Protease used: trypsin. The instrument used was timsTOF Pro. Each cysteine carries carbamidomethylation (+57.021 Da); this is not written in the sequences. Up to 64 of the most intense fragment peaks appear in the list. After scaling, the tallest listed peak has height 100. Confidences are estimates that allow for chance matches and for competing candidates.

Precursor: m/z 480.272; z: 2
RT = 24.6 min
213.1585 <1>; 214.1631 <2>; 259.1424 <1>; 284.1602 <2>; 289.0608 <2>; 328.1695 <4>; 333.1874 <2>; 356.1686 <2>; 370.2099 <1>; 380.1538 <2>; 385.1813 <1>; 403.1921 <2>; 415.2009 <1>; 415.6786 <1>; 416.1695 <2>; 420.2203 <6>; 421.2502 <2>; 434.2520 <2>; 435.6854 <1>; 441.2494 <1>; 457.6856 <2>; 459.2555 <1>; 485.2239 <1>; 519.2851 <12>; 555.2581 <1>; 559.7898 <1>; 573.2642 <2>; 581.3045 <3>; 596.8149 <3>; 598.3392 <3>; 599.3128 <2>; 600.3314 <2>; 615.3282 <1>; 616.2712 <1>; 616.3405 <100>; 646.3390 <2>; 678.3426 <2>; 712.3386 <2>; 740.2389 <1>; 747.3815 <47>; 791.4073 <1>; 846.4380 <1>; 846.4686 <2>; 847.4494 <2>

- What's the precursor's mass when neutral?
  958.529 Da = 2 × (m/z − 1.00728).

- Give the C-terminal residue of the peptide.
  Residue: arginine (R).

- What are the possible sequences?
  #1 LVMPVSGTR 99%

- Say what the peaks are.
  {"333.1874": "y3", "420.2203": "y4", "519.2851": "y5", "616.3405": "y6", "747.3815": "y7", "846.4380": "y8", "213.1585": "b2", "441.2494": "b4", "259.1424": "y2-NH3", "403.1921": "y4-NH3", "598.3392": "y6-H2O", "599.3128": "y6-NH3", "284.1602": "internal PVS", "328.1695": "internal VMP", "415.2009": "internal MPVS"}

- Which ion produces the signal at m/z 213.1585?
  m/z 213.1585 is assigned as b2, that is, the first 2 residues (LV), charge 1+.

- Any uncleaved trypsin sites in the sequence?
  No, none.